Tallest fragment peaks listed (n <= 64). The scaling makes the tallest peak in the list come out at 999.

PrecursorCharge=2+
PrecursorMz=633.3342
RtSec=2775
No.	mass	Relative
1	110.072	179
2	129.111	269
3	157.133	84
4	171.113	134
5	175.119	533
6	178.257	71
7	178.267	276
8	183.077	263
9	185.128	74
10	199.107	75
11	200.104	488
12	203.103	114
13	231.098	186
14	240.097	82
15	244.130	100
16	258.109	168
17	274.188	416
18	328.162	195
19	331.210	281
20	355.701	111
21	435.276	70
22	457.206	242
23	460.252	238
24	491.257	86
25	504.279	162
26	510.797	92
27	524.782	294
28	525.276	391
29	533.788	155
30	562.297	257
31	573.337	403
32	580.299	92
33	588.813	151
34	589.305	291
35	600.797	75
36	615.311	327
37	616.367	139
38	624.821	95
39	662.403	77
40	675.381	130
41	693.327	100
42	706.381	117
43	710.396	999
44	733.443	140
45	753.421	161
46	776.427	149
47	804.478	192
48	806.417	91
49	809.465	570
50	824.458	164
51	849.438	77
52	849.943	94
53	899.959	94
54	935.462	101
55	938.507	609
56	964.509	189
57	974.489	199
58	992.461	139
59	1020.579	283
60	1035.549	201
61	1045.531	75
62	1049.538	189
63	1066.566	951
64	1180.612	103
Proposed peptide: AQQEVHLEGVR, probability 99%
Molecular formula: C53H88N18O18; Calculated monoisotopic mass: 1264.6524 Da; Share of listed intensity explained: 62%; Backbone bonds with an ion: 9 of 10; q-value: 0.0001; Source protein: DNA primase (dnaG, Q2K615); Protein's organism: Rhizobium etli; Order taken from the database: A1-Q2
Fragment matches:
- y_1, 175.12
- y_2, 274.19
- y_3, 331.21
- y_4, 460.25
- y_5, 573.34
- y_6, 710.40
- y_6²⁺, 355.70
- y_7, 809.47
- y_8, 938.51
- y_9, 1066.57
- y_9²⁺, 533.79
- b_2, 200.10
- b_3, 328.16
- b_4, 457.21
- b_6, 693.33
- b_7, 806.42
- b_8, 935.46
- y_9-NH3, 1049.54
- y_9-H2O²⁺, 524.78
- y_9-NH3²⁺, 525.28
- y_10-H2O²⁺, 588.81
- y_10-NH3²⁺, 589.31
- b_2-NH3, 183.08
- prec-NH3²⁺, 624.82
- int. QE-H2O, 240.10
- int. QE, 258.11
- imm H, 110.07

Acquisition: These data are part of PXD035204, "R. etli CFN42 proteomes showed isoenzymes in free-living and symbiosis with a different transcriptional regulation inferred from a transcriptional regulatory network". Taxon: Rhizobium etli CFN 42. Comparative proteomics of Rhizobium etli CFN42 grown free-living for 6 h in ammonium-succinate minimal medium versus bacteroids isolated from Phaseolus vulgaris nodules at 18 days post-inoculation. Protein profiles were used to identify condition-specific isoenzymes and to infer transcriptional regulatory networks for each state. Experimental condition: strain: CFN42; material: free-living cells; setting: free-living culture; time: 6 h growth; medium: minimal medium with ammonium chloride and succinate. The protein sample was treated with trypsin for digestion. Note that the data were acquired on LTQ with HCD fragmentation.